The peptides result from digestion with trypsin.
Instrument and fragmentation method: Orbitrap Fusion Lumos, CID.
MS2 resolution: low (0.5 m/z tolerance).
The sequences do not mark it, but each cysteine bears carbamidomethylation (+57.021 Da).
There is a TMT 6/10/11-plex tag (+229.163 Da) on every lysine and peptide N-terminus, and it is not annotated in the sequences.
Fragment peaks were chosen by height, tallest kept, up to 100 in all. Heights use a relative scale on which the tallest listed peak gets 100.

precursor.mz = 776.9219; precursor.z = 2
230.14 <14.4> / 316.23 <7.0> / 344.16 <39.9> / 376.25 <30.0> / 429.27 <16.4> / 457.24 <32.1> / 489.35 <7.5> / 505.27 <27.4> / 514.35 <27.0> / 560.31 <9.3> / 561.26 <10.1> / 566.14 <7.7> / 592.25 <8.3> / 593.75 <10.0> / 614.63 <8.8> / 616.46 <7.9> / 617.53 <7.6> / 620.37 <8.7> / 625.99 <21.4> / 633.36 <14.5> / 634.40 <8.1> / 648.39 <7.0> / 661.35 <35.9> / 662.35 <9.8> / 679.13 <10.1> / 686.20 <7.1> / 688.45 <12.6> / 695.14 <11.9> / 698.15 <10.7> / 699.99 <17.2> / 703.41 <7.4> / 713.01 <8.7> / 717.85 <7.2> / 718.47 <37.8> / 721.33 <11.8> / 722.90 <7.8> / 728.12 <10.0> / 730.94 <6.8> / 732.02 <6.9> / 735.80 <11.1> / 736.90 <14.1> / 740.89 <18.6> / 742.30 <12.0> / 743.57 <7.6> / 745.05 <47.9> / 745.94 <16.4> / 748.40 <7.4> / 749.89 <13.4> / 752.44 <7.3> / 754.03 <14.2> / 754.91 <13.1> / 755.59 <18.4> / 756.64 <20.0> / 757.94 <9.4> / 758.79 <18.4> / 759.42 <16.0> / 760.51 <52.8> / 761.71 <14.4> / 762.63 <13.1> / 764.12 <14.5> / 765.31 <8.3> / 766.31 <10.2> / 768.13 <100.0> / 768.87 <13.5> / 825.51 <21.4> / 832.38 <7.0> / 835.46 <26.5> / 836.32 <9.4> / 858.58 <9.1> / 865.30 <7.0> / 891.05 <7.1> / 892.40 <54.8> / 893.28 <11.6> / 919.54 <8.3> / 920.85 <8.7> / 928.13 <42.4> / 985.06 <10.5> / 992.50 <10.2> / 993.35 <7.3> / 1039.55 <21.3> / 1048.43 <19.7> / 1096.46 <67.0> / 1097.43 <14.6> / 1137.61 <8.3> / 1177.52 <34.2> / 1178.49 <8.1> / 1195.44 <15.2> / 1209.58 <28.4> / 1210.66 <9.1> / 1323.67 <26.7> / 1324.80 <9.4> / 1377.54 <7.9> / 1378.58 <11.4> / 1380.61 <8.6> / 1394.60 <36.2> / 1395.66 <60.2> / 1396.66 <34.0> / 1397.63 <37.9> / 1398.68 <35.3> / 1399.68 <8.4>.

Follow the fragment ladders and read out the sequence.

Charge 2+ and m/z 776.9219 put the neutral mass of the precursor at 1551.829 Da.

The y ions, taken from the C-terminus, build up from water plus a proton (19.018):
y1 376.25: +357.23 = K(+229.16)
y2 505.27: +129.02 = E
y4 721.33: +216.06 = possibly D + T, or E + S
y 835.46: +114.13 = perhaps N, or G + G
y 892.40: +56.94 = G
y 1039.55: +147.15 = F
y 1096.46: +56.91 = G
y 1209.58: +113.12 = L/I
Spacing between the final y ion and MH+: 343.26 = N with the terminal +229.16

Take a proton (1.007) as the start and read the b series from the N-terminus:
b1 344.16: +343.15 = N with the terminal +229.16
b2 457.24: +113.08 = L/I
b3 514.35: +57.11 = G
b4 661.35: +147.00 = F
b5 718.47: +57.12 = G
b 832.38: +113.91 = perhaps N, or G + G
b 919.54: +87.16 = S
b 1048.43: +128.89 = E
b 1177.52: +129.09 = E
What is left from the last b ion to MH+ less water: 357.31 = K(+229.16)

Combined: NLGFG[gap 113.91]SEEK. These steps give only the mass of each gap. Read L as L or I.

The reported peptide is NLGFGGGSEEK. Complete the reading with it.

GG accounts for the 113.91 gap (calc. 114.043).
Its calculated mass is 1551.830 Da, and the precursor gives 1551.829.

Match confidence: high, 99%
Assigned peaks: 376.25 [y1]; 505.27 [y2]; 721.33 [y4]; 835.46 [y6]; 892.40 [y7]; 1039.55 [y8]; 1096.46 [y9]; 1209.58 [y10]; 344.16 [b1]; 457.24 [b2]; 514.35 [b3]; 661.35 [b4]; 718.47 [b5]; 832.38 [b7]; 919.54 [b8]; 1048.43 [b9]; 1177.52 [b10]; 616.46 [y3-H2O]; 703.41 [y4-H2O]; 316.23 [a1]; 429.27 [a2]; 633.36 [a4]; 768.13 [precursor-H2O^2+]; 662.35 [b4 iso1]; 836.32 [y6 iso1]; 893.28 [y7 iso1]; 1097.43 [y9 iso1]; 1178.49 [b10 iso1]; 1210.66 [y10 iso1]